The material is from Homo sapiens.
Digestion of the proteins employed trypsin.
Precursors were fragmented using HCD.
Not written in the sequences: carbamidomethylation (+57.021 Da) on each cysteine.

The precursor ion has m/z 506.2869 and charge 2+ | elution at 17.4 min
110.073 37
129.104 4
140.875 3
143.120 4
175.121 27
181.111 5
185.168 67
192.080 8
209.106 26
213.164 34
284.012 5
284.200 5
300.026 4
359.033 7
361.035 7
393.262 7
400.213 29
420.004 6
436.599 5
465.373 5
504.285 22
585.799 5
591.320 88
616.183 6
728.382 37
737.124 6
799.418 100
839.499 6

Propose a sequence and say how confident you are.
1. VIAHSSIQ(deam)R - 0.99

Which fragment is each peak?
110.07 → imm(H)
175.12 → y1
181.11 → internal AH-28
185.17 → a2
209.11 → internal AH
213.16 → b2
284.20 → b3
400.21 → y7^2+
504.29 → y4
591.32 → y5
728.38 → y6
799.42 → y7

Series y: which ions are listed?
y1, y4, y5, y6 and y7.

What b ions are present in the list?
b2 and b3.

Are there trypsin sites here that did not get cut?
No missed cleavages.

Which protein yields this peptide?
Alpha-N-acetylgalactosaminide alpha-2,6-sialyltransferase 5 (ST6GALNAC5, Q9BVH7), residues 143 to 151.